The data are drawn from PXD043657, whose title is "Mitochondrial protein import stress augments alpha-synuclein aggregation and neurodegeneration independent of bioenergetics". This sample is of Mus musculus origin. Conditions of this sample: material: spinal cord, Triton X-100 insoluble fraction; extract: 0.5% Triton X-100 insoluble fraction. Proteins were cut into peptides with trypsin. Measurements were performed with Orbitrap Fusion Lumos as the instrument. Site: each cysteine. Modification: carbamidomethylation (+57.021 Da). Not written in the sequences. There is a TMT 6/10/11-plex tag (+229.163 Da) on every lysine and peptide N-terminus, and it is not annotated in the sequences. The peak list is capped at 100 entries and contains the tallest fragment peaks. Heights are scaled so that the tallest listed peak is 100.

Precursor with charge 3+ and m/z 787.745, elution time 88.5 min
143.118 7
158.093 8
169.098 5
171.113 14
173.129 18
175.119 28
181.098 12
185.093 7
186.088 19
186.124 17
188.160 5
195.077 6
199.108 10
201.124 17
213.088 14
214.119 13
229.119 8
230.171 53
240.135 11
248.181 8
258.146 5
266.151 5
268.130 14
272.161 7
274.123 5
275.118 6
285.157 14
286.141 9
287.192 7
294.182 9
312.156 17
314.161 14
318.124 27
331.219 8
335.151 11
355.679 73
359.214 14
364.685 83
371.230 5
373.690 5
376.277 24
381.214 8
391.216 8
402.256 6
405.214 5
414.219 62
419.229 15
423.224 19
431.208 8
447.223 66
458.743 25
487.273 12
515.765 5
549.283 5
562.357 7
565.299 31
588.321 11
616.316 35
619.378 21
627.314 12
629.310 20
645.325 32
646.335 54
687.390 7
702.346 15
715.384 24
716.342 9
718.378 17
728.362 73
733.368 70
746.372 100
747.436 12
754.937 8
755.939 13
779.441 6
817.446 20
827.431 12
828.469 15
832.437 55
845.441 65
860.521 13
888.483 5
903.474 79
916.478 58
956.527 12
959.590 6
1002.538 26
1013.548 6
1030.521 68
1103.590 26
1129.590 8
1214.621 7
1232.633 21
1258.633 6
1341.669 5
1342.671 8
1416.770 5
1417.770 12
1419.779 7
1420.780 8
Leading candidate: GCPTTVANVETVAVSPTICR - very high
Modified residues: only the fixed ones | Formula: C96[13C]4H170N27[15N]O33S2 | Theoretical neutral mass: 2360.2031 Da | Cleavages seen: 17 of 19 | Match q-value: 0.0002 | Protein: NADH dehydrogenase [ubiquinone] flavoprotein 1, mitochondrial (Ndufv1, Q91YT0) | Position in protein: 237-256 | Protein's organism: Mus musculus | Cleavage: one end was not made by the enzyme | Order not shown by the fragments: P3-T4, T17-I18
Peak identities: 143.118 is internal-VA-CO, 158.093 is y1-NH3, 171.113 is internal-VA, 173.129 is internal-TV-CO, 175.119 is y1, 181.098 is internal-PT-H2O, 185.093 is internal-SP, 186.088 is internal-AN, 186.124 is internal-NV-CO, 199.108 is internal-PT, 201.124 is internal-TV, 214.119 is internal-NV, 229.119 is internal-VE, 230.171 is cleaved tag, 240.135 is internal-AVS-H2O, 258.146 is internal-AVS, 268.130 is internal-SPT-H2O, 272.161 is internal-TVA, 274.123 is internal-IC, 285.157 is internal-VAN, 286.141 is internal-SPT, 287.192 is b1, 318.124 is y2-NH3, 335.151 is y2, 371.230 is internal-TVAV, 419.229 is a2, 431.208 is y3-NH3, 447.223 is b2, 549.283 is y4, 627.314 is b4-H2O, 629.310 is y5-NH3, 645.325 is b4, 646.335 is y5, 716.342 is y6-NH3, 718.378 is a5, 728.362 is b5-H2O, 733.368 is y6, 746.372 is b5, 817.446 is a6, 827.431 is b6-H2O, 832.437 is y7, 845.441 is b6, 888.483 is a7, 903.474 is y8, 916.478 is b7, 1002.538 is y9, 1030.521 is b8, 1103.590 is y10, 1129.590 is b9, 1214.621 is y11-H2O, 1232.633 is y11, 1258.633 is b10, 1341.669 is b11-H2O, 1342.671 is b11-H2O isotope